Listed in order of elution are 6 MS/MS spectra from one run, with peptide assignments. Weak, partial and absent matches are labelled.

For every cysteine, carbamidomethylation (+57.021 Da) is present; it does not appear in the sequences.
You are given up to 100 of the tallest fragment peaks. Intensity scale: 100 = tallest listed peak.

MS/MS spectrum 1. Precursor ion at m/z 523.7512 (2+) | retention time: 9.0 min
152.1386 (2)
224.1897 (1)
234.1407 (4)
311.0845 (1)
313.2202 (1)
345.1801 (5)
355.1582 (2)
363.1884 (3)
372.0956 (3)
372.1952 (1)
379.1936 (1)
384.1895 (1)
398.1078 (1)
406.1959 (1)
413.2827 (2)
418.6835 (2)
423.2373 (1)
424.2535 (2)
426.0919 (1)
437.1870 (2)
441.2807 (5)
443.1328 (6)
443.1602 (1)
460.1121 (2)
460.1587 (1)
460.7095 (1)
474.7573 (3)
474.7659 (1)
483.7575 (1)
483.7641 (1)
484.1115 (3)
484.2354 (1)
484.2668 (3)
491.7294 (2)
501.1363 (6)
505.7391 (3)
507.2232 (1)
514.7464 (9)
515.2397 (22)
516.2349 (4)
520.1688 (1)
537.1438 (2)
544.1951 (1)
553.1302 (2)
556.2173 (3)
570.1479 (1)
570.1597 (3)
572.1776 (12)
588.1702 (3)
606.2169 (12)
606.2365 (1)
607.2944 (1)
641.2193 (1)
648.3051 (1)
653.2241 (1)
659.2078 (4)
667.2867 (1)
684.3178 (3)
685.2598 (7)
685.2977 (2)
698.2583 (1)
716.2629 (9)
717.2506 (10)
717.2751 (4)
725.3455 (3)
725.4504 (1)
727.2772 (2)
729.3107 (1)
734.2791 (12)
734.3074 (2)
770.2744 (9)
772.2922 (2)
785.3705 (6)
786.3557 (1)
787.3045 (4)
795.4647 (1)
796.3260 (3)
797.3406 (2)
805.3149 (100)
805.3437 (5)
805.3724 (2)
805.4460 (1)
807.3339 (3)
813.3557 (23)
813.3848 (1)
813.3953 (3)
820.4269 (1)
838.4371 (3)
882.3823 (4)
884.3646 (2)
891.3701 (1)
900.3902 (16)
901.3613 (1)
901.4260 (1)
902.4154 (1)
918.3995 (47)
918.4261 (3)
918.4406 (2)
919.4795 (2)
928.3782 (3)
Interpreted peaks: 234.14: y2, 313.22: b3, 424.25: b4-NH3, 441.28: b4, 460.11: internal-EY(ph)S, 474.76: prec-H3PO4²⁺, 501.14: internal-QEY(ph), 514.75: prec-H2O²⁺, 515.24: prec-NH3²⁺, 572.18: internal-AQEY(ph), 588.17: internal-QEY(ph)S, 606.22: y4, 716.26: y5-H2O, 717.25: y5-NH3, 734.28: y5, 787.30: y6-H2O, 796.33: b6-NH3, 805.31: y6, 813.36: b6, 882.38: b7-H2O, 900.39: b7, 901.36: y7-NH3, 918.40: y7
ID: KLAQEY(ph)SK - weak, 55%; or KLAQY(ph)ESK - weak, 45%
The peaks leave doubt about the order of one residue pair.

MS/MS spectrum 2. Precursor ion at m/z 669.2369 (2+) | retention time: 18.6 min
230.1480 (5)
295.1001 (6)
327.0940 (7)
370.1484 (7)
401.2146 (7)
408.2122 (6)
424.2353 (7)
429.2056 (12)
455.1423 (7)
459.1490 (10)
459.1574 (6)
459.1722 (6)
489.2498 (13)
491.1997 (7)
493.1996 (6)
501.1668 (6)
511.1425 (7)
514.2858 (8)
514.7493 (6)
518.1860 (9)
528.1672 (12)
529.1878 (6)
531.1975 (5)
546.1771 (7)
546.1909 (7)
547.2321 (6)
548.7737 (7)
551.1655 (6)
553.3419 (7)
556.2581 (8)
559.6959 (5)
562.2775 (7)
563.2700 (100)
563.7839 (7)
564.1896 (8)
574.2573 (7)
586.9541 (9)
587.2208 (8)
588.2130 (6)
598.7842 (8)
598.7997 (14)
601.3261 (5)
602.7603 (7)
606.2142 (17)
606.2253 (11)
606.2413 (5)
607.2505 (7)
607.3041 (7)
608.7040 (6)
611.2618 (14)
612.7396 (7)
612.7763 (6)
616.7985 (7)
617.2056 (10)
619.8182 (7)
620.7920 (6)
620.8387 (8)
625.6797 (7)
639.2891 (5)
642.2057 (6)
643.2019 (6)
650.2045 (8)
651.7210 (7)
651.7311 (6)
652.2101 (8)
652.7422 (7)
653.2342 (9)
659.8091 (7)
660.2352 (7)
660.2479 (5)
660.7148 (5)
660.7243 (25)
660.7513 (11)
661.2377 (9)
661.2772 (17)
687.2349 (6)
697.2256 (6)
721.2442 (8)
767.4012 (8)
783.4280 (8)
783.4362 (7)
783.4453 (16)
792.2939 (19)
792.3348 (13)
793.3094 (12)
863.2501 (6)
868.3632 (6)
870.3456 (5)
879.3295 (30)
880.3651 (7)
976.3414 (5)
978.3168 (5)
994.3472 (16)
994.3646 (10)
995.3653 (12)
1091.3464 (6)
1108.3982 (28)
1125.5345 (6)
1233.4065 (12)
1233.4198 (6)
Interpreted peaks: 230.15: y2-H2O, 327.09: b3-NH3, 459.15: b4, 491.20: y3, 518.19: a5, 528.17: b5-H2O, 546.18: b5, 546.19: y8-NH3²⁺, 588.21: y4-H2O, 606.21: y4, 660.24: prec-H2O²⁺, 660.72: prec-NH3²⁺, 792.29: y5, 879.33: y6, 976.34: y7-H2O, 994.35: y7, 1108.40: y8
ID: NDNDSWDY(ph)TK - very strong, 99%
Monoisotopic mass: 1336.4609 Da
Bond coverage: 6 of 9
Order taken from the database: N1-D2, Y8-K10

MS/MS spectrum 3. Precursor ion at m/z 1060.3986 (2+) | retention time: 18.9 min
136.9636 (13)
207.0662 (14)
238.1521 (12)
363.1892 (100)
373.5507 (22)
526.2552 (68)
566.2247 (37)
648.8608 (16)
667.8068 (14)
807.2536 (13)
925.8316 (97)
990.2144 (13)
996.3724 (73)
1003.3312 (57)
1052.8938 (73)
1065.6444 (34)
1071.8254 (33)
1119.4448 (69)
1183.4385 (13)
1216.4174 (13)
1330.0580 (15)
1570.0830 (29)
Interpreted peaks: 363.19: y3, 526.26: y4, 566.22: b5, 1119.44: y10
ID: SNSYNS(ph)PGGGGGSDYNYESK - weak, 45%

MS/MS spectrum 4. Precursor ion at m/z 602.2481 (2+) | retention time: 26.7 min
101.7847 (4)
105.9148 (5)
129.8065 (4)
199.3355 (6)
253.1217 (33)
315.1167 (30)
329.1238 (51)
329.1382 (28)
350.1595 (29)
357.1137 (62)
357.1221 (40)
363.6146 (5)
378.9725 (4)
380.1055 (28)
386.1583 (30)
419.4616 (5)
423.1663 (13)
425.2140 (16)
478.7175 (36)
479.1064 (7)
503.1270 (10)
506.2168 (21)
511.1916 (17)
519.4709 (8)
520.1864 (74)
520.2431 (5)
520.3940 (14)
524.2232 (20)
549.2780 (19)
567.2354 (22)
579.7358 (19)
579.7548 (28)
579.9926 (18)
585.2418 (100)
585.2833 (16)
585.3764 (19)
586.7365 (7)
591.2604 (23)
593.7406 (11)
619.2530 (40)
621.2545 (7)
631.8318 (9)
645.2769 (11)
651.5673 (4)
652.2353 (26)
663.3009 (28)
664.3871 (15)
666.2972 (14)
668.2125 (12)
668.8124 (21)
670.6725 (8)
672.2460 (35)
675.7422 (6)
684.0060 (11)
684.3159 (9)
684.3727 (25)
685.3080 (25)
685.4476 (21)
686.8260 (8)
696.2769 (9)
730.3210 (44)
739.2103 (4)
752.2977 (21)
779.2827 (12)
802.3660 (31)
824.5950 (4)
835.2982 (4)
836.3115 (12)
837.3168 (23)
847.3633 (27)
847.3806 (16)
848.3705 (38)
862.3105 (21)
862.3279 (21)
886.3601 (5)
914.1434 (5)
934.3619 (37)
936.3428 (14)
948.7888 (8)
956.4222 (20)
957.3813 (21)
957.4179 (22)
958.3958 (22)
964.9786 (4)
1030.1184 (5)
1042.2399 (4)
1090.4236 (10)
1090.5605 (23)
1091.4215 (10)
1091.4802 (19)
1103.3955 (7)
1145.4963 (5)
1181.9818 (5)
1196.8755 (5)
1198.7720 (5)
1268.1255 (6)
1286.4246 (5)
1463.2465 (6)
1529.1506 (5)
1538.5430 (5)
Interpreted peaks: 329.12: a2, 357.12: b2, 425.21: y4, 520.19: b3, 567.24: y5-H2O, 585.24: y5, 591.26: a4, 593.74: prec-NH3²⁺, 619.25: b4, 666.30: y6-H2O, 684.32: y6, 779.28: b5, 847.38: y7, 862.33: b6-H2O, 1090.42: y8, 1091.42: y8 isotope
ID: LY(ph)YVCTAPH - very strong, 98%
Monoisotopic mass: 1202.4831 Da
Bond coverage: 5 of 8
Order taken from the database: T6-H9

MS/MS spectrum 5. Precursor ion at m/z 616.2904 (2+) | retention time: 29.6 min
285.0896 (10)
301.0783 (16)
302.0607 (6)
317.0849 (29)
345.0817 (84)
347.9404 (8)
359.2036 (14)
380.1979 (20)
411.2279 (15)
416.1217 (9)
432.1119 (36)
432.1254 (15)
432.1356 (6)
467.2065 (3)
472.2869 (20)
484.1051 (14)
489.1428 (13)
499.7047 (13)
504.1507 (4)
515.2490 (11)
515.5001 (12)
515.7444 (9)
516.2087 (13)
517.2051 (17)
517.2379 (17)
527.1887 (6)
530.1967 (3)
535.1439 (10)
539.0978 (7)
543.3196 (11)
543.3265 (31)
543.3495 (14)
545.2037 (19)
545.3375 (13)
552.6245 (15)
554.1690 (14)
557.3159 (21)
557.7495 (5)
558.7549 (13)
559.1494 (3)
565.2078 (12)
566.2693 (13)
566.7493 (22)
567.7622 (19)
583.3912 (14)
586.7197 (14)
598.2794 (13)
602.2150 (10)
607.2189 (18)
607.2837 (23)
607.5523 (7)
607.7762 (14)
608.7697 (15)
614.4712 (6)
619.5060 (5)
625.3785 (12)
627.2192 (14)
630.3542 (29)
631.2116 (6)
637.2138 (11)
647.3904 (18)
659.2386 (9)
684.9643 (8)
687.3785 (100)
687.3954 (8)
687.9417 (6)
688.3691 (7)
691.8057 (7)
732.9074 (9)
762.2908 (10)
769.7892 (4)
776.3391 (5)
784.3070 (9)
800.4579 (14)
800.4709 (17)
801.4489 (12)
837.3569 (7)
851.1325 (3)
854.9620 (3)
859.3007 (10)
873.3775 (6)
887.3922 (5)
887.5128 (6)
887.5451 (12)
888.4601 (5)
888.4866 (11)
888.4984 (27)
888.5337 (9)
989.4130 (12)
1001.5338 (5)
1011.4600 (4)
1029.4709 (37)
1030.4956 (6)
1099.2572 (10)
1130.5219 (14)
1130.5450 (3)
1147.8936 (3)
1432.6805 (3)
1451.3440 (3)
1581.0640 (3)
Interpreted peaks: 317.08: a2, 345.08: b2, 359.20: y3, 432.11: b3, 472.29: y4, 515.25: b9²⁺, 517.21: a4, 527.19: b4-H2O, 543.33: y5, 545.20: b4, 602.22: b5, 607.28: prec-H2O²⁺, 607.78: prec-NH3²⁺, 630.35: y6, 687.38: y7, 800.46: y8, 873.38: b8, 1011.46: b9-H2O, 1029.47: b9, 1130.52: y10
ID: TY(ph)SLGSALRPS - very strong, 99%
Monoisotopic mass: 1230.5646 Da
Bond coverage: 9 of 10
Order taken from the database: P10-S11

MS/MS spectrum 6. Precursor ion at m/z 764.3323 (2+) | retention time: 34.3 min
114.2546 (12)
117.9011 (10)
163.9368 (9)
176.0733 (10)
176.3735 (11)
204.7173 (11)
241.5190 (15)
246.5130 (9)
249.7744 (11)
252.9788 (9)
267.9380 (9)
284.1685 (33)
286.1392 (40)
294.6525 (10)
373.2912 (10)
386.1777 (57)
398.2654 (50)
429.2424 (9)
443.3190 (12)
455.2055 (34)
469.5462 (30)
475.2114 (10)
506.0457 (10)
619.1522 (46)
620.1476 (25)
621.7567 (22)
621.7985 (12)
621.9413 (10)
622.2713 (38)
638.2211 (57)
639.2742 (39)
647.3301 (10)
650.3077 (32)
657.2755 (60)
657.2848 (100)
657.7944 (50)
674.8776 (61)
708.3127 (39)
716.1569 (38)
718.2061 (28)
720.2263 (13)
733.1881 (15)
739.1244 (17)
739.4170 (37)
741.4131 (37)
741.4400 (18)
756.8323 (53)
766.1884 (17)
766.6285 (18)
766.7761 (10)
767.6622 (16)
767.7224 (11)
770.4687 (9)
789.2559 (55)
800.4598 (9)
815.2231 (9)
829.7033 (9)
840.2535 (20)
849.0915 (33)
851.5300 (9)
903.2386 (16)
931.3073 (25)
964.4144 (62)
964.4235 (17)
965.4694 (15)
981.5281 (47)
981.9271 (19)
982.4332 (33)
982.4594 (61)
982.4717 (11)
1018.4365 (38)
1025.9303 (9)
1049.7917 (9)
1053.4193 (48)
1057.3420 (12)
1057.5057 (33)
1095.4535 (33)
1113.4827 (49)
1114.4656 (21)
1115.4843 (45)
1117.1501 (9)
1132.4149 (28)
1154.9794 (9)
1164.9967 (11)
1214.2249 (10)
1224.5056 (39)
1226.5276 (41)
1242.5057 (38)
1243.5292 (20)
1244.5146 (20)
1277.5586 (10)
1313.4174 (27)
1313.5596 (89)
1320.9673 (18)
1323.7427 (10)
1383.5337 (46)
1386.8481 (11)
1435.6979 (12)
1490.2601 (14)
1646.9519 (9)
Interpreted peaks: 284.17: y2, 286.14: b3, 621.76: y9²⁺, 657.28: y10²⁺, 739.42: y6, 789.26: b6, 964.42: y7-H2O, 982.43: y7, 1095.45: y8-H2O, 1113.48: y8, 1224.51: y9-H2O, 1242.51: y9, 1244.51: b10, 1313.56: y10
ID: DVAEMY(ph)DNILHK - very strong, 98%
Monoisotopic mass: 1526.6476 Da
Bond coverage: 6 of 11
Order taken from the database: D1-V2, D7-L10, H11-K12

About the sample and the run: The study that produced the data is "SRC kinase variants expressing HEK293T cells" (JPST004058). Species sampled: Homo sapiens. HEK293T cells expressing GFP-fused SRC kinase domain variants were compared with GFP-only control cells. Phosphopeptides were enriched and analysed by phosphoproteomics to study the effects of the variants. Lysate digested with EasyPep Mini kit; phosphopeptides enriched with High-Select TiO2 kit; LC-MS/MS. The sample: strain: HEK293T; material: cell lysate; extract: TiO2 phosphopeptide enrichment. The sample was digested using trypsin.